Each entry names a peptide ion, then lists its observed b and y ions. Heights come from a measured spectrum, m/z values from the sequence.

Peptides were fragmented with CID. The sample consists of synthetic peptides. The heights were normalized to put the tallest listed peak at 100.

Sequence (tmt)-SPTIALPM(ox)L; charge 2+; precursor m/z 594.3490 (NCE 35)
  812.508	100% <b6>
  376.190	83% <y3>
  699.424	7% <b5>
  489.274	6% <y4>
  628.387	4% <b4>
  560.311	3% <y5>
  279.137	1% <y2>

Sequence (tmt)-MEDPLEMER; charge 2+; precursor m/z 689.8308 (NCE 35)
  774.381	100% <y6>
  605.280	97% <b3>
  944.460	11% <b6>
  435.202	6% <y3>
  1204.543	6% <b8>
  490.253	4% <b2>
  815.417	3% <b5>
  889.408	3% <y7>
  361.211	2% <b1>
  1018.451	2% <y8>
  1075.500	2% <b7>

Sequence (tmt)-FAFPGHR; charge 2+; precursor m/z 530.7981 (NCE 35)
  886.477	100% <b6>
  175.119	81% <y1>
  595.344	67% <b3>
  684.358	53% <y6>
  749.418	42% <b5>
  466.252	36% <y4>
  377.239	31% <b1>
  448.276	31% <b2>
  443.742	19% <b6++>
  613.320	19% <y5>
  312.178	5% <y2>
  692.397	4% <b4>
  369.199	3% <y3>
  342.682	2% <y6++>

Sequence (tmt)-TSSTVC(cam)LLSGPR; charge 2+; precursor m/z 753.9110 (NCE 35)
  1176.604	100% <y11>
  1091.597	84% <b8>
  978.513	75% <b7>
  865.429	60% <b6>
  1089.572	59% <y10>
  802.424	54% <y7>
  705.398	51% <b5>
  1178.629	47% <b9>
  1002.540	46% <y9>
  901.492	43% <y8>
  606.330	37% <b4>
  331.218	32% <b1>
  505.282	25% <b3>
  416.225	23% <y4>
  642.393	22% <y6>
  588.806	21% <y11++>
  418.250	20% <b2>
  529.309	20% <y5>
  1332.703	19% <b11>
  1235.650	17% <b10>
  329.193	10% <y3>
  272.172	5% <y2>
  545.290	3% <y10++>
  451.250	1% <y8++>

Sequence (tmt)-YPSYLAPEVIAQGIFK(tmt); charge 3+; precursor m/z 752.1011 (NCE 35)
  523.344	100% <y2>
  693.450	60% <y4>
  924.503	44% <b6>
  376.276	35% <y1>
  636.428	25% <y3>
  821.508	19% <y5>
  617.374	15% <y9++>
  665.900	12% <y10++>
  853.466	10% <b5>
  892.545	10% <y6>
  740.382	8% <b4>
  1005.629	8% <y7>
  1249.667	8% <b9>
  883.008	6% <y14++>
  393.234	4% <b1>
  411.258	4% <y5++>
  446.776	4% <y6++>
  490.286	4% <b2>
  701.419	4% <y11++>
  1362.751	4% <b10>
  1433.788	4% <b11>
  577.318	2% <b3>
  931.535	2% <y15++>
  1150.598	2% <b8>

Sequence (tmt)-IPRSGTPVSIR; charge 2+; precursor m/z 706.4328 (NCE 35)
  535.309	100% <y10++>
  343.254	77% <b1>
  1237.747	63% <b10>
  619.377	43% <b10++>
  683.440	40% <b4>
  816.457	40% <y8>
  562.835	37% <b9++>
  1069.611	27% <y10>
  571.356	23% <y5>
  596.408	20% <b3>
  1037.630	13% <b8>
  519.319	10% <b8++>
  729.425	10% <y7>
  841.509	10% <b6>
  972.559	10% <y9>
  1124.662	10% <b9>
  474.303	7% <y4>
  672.404	7% <y6>
  740.462	7% <b5>
  938.562	7% <b7>
  288.203	3% <y2>

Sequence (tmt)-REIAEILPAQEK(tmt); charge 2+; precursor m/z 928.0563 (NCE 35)
  801.467	100% <y5>
  1054.646	64% <b7>
  828.478	36% <b5>
  1027.635	29% <y7>
  1479.837	25% <b11>
  376.276	21% <y1>
  941.562	18% <b6>
  914.551	17% <y6>
  505.318	12% <y2>
  1350.794	12% <b10>
  1469.841	11% <y11>
  1340.799	10% <y10>
  633.377	9% <y3>
  1227.715	8% <y9>
  386.271	7% <b1>
  1222.736	7% <b9>
  699.435	6% <b4>
  704.414	6% <y4>
  1156.677	6% <y8>
  515.314	5% <b2>
  628.398	5% <b3>
  740.422	5% <b11++>
  611.871	4% <b9++>
  675.901	2% <b10++>
  1151.699	2% <b8>
  527.827	1% <b7++>
  576.353	1% <b8++>

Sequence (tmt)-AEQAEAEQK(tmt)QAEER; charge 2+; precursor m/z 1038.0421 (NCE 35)
  958.468	100% <b7>
  950.986	86% <b13++>
  1317.696	84% <y9>
  758.388	83% <b5>
  1117.616	70% <y7>
  759.391	46% <y11++>
  829.425	43% <b6>
  558.308	40% <b3>
  989.558	39% <y6>
  1900.965	39% <b13>
  430.250	37% <b2>
  629.346	31% <b4>
  823.421	30% <y12++>
  1771.923	30% <b12>
  886.465	29% <b12++>
  1446.739	29% <y10>
  659.352	24% <y9++>
  786.425	23% <b10++>
  1517.776	23% <y11>
  1246.659	21% <y8>
  1443.784	20% <b9>
  1645.834	19% <y12>
  887.942	16% <y13++>
  559.312	14% <y7++>
  1086.526	14% <b8>
  504.241	13% <y4>
  632.300	13% <y5>
  1774.877	13% <y13>
  722.396	11% <b9++>
  821.944	11% <b11++>
  1571.843	11% <b10>
  304.162	10% <y2>
  1642.880	9% <b11>
  433.204	6% <y3>
  301.207	4% <b1>
  623.833	3% <y8++>
  723.873	3% <y10++>

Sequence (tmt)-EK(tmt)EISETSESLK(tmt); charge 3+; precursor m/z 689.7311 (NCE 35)
  746.401	100% <b9++>
  576.392	82% <y3>
  587.840	81% <b6++>
  638.363	81% <b7++>
  789.917	61% <b10++>
  423.260	60% <b3++>
  376.276	53% <y1>
  792.466	52% <y5>
  479.802	47% <b4++>
  893.514	46% <y6>
  489.360	40% <y2>
  523.318	27% <b5++>
  1109.589	27% <y8>
  705.434	24% <y4>
  681.879	13% <b8++>
  1022.557	11% <y7>
  1222.673	10% <y9>
  359.213	8% <b1>
  958.597	7% <b4>
  1174.672	5% <b6>
  845.513	4% <b3>
  1045.629	4% <b5>
  1351.715	3% <y10>
  358.739	2% <b2++>
  555.298	2% <y8++>
  611.840	2% <y9++>
  854.990	2% <y11++>
  1491.794	2% <b9>
  447.261	1% <y6++>
  676.361	1% <y10++>
  1275.720	1% <b7>

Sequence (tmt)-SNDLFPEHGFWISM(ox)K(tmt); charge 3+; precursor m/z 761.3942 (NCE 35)
  546.272	100% <b3>
  687.338	93% <b10++>
  836.920	89% <b12++>
  613.804	87% <b9++>
  806.425	79% <b5>
  780.378	65% <b11++>
  610.343	58% <y3>
  659.356	49% <b4>
  585.293	44% <b8++>
  1032.520	42% <b7>
  723.427	41% <y4>
  909.507	39% <y5>
  868.955	37% <y12++>
  738.879	31% <y10++>
  625.831	27% <y8++>
  1113.596	27% <y7>
  880.436	17% <b13++>
  376.276	15% <y1>
  953.953	13% <b14++>
  1056.575	13% <y6>
  523.311	8% <y2>
  1169.579	7% <b8>
  528.791	6% <y6++>
  812.413	6% <y11++>
  317.202	1% <b1>
  431.245	1% <b2>
  455.257	1% <y5++>
  557.302	1% <y7++>
  903.477	1% <b6>
  983.490	1% <y14++>
  1250.655	1% <y8>

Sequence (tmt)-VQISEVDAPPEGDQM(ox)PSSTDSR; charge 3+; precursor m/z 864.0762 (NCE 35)
  760.320	100% <y14++>
  1071.588	75% <b8>
  749.342	32% <y7>
  795.839	14% <y15++>
  1000.551	10% <b7>
  786.456	8% <b5>
  896.378	6% <y8>
  1519.633	5% <y14>
  565.258	4% <y5>
  598.746	4% <y11++>
  853.352	4% <y16++>
  885.524	4% <b6>
  478.226	3% <y4>
  570.381	3% <b3>
  902.886	3% <y17++>
  377.178	2% <y3>
  657.413	2% <b4>
  1024.436	2% <y9>
  1139.463	2% <y10>
  1196.485	2% <y11>
  1394.736	2% <b11>
  1422.580	2% <y13>
  262.151	1% <y2>
  457.297	1% <b2>
  512.722	1% <y9++>
  652.290	1% <y6>

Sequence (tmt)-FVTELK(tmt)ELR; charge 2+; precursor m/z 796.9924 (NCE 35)
  1305.782	100% <b7>
  887.588	96% <y5>
  774.503	92% <y4>
  1117.678	92% <y7>
  709.937	82% <b8++>
  1216.746	78% <y8>
  377.239	73% <b1>
  706.397	69% <b4>
  288.203	55% <y2>
  476.307	45% <b2>
  1418.866	45% <b8>
  653.395	41% <b7++>
  1016.630	29% <y6>
  588.873	24% <b6++>
  577.355	22% <b3>
  1176.739	20% <b6>
  819.481	16% <b5>
  608.877	10% <y8++>
  559.343	8% <y7++>
  417.246	6% <y3>
  444.297	4% <y5++>
  508.819	4% <y6++>

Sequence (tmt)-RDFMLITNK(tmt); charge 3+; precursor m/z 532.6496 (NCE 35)
  591.366	100% <y3>
  503.291	88% <b6++>
  446.749	82% <b5++>
  490.319	54% <y2>
  376.276	40% <y1>
  610.837	24% <b8++>
  704.450	24% <y4>
  892.491	23% <b5>
  251.153	18% <b2++>
  553.815	17% <b7++>
  390.207	15% <b4++>
  1005.575	8% <b6>
  501.298	7% <b2>
  1095.643	6% <y7>
  324.687	5% <b3++>
  779.407	5% <b4>
  817.534	5% <y5>
  296.187	4% <y3++>
  193.639	3% <b1++>
  352.729	3% <y4++>
  386.271	2% <b1>
  188.642	1% <y1++>
  948.575	1% <y6>